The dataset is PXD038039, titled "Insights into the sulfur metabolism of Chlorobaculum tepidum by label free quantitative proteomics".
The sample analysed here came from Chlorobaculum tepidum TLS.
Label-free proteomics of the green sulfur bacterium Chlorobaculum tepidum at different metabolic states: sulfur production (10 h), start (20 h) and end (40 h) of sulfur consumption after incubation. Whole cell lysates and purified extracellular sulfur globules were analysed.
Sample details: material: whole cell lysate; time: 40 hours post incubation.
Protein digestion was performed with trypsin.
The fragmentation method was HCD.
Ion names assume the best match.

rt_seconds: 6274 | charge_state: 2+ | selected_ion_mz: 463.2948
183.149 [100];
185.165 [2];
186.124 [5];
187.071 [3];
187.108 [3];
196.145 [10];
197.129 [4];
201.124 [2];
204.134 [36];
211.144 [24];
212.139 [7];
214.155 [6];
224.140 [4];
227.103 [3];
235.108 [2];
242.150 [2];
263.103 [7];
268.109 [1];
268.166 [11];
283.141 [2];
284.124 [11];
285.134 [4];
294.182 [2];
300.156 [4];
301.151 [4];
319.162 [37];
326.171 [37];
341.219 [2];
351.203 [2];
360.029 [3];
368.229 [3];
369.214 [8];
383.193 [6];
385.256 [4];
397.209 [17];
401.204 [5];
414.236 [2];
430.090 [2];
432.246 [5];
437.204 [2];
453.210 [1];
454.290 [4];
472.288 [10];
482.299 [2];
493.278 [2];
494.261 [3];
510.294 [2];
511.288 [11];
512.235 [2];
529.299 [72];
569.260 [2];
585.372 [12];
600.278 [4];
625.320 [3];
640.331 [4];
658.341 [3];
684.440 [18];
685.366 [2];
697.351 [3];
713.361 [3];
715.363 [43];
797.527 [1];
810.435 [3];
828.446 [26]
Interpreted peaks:
mz,ion
214.155,a2
224.140,b2-H2O
242.150,b2
341.219,b3
368.229,y3-NH3
385.256,y3
454.290,prec-H2O++
472.288,y4
585.372,y5
684.440,y6
797.527,y7
Proposed peptide: QIVLSPLR (confidence 90%)
Precursor error: -0.7 ppm
Explained intensity: 11%
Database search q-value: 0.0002
Protein match: Sigma-54-dependent transcriptional regulator (CT0108, Q8KG60)
Protein positions: 145-152